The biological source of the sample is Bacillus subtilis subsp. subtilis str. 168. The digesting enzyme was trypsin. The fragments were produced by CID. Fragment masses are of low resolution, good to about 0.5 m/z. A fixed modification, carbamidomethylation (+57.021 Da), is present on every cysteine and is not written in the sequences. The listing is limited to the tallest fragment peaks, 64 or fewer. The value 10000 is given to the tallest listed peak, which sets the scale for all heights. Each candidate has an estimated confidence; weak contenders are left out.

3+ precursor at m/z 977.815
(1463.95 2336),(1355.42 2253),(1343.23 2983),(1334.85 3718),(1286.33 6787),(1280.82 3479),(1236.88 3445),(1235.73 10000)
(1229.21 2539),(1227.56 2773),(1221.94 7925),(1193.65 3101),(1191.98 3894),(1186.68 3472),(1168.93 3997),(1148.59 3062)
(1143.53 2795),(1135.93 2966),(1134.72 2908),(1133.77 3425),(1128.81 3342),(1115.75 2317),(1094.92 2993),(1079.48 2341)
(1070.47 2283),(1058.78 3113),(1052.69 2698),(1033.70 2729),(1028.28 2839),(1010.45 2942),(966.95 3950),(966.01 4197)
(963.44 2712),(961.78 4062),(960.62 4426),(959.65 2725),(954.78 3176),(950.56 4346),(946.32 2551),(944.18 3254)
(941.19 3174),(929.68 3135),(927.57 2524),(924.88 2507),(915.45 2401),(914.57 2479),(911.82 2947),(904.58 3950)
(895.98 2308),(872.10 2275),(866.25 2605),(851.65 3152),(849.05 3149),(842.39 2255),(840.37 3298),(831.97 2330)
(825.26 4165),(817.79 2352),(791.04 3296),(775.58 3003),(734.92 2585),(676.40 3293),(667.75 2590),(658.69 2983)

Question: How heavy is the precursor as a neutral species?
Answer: 2930.423 Da = 3 × (m/z − 1.00728).

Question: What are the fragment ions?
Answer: 676.40 = y6, 734.92 = b14++, 775.58 = y7, 842.39 = b8, 849.05 = b16++, 904.58 = y8, 946.32 = y17++, 1010.45 = y18++, 1033.70 = y9, 1079.48 = b20++, 1128.81 = b21++, 1148.59 = y10, 1221.94 = b23++, 1235.73 = y11, 1236.88 = y11 isotope, 1286.33 = b24++, 1334.85 = y12, 1463.95 = y13

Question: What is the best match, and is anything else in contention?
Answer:
- SNLTLEAIAKAENLEVSDEEVDAELTK, 99%

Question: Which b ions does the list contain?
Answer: b8, b14, b16, b20, b21, b23 and b24.

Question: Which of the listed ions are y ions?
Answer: y6, y7, y8, y9, y10, y11, y12, y13, y17 and y18.